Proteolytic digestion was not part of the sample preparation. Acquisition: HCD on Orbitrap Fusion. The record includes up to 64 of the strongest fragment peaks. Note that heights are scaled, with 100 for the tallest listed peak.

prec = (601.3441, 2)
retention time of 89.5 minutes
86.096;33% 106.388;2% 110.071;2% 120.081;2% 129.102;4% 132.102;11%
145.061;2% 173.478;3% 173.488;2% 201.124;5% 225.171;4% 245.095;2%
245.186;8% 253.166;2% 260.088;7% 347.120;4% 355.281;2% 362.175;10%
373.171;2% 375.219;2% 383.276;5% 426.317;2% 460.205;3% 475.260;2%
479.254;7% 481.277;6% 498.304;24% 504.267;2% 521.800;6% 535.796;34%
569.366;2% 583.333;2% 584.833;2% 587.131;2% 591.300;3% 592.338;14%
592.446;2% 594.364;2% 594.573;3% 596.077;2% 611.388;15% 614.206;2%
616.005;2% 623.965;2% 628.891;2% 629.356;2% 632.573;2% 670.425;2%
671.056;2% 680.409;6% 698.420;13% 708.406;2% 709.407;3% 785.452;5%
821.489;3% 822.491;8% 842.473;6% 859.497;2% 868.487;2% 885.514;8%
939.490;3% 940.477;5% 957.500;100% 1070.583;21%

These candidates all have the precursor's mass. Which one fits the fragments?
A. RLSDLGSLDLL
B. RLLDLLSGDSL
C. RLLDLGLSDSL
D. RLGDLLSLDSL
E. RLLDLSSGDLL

Best fit: E
For the b and y ions, the match counts are 7 for A, 7 for B, 7 for C, 3 for D and 14 for E.

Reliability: 0.99
Identified fragments: 86.10 Imm-L/I, 132.10 y1, 145.06 int SG, 201.12 int LS, 245.19 y2, 253.17 b2-17, 260.09 int SGD, 347.12 int SSGD, 355.28 a3, 373.17 int SGDL, 383.28 b3, 479.25 b9^2, 481.28 b4-17, 498.30 b4, 504.27 y5, 535.80 b10^2, 591.30 y6, 592.34 p-18^2, 594.36 b5-17, 611.39 b5, 670.43 a6, 680.41 b6-18, 698.42 b6, 785.45 b7, 842.47 b8, 939.49 b9-18, 940.48 b9-17, 957.50 b9, 1070.58 b10